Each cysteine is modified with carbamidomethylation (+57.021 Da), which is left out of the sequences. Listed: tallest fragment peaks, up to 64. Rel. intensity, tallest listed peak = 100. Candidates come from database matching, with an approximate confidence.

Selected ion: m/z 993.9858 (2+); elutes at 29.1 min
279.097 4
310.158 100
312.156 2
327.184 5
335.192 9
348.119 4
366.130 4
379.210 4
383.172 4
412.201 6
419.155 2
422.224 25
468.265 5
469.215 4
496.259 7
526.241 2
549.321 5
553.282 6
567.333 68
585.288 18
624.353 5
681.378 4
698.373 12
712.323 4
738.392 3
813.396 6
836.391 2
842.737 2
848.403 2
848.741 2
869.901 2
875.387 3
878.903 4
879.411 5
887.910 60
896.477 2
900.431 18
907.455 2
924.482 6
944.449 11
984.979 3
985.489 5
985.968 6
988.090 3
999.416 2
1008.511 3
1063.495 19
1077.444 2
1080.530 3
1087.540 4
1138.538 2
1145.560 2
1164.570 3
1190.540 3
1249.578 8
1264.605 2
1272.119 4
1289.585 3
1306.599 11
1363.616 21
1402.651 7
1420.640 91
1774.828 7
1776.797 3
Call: VLK(bio)GGGWYSDLYSSTK
Posterior probability: 0.90
Modifications: biotinylation on K3
Molecular formula: C91H135N21O27S
Calculated mass: 1985.9557 Da
Explained intensity: 68%
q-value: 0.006
Protein match: Zinc ribbon domain-containing protein (HNV28_26150, A0A7Y4IM41)
Precursor neutral mass: 1985.957 Da
Termini: one end was not made by the enzyme
Residues whose order the peaks leave open: S14-K16
Interpreted peaks: y3 at 335.19, int(YSD-18) at 348.12, int(YSD) at 366.13, int(K(bio)G) at 412.20, y4 at 422.22, int(LK(bio)) at 468.27, int(K(bio)GGG) at 526.24, b3-18 at 549.32, b3 at 567.33, y5 at 585.29, b4 at 624.35, b5 at 681.38, y6 at 698.37, b6 at 738.39, y7 at 813.40, y14-18^2 at 878.90, y14-18^2 M+1 at 879.41, y14^2 at 887.91, a7 at 896.48, y8 at 900.43, b7-17 at 907.46, b7 at 924.48, y15^2 at 944.45, parent-18^2 at 984.98, y9 at 1063.50, b8 at 1087.54, y10 at 1249.58, y11 at 1306.60, y12 at 1363.62, y13 at 1420.64, y14 at 1774.83

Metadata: organism=Myxococcus xanthus. Conditions of this sample: material: cells; treatment: biotin 100 µM and cephalexin 35 µg/ml; time: 4 h; medium: 1% CTT liquid medium; extract: streptavidin enrichment of biotinylated proteins, on-bead tryptic digest. Digestion was done with trypsin. Mass spectrometer: Orbitrap Exploris 480. Fragmentation method: HCD.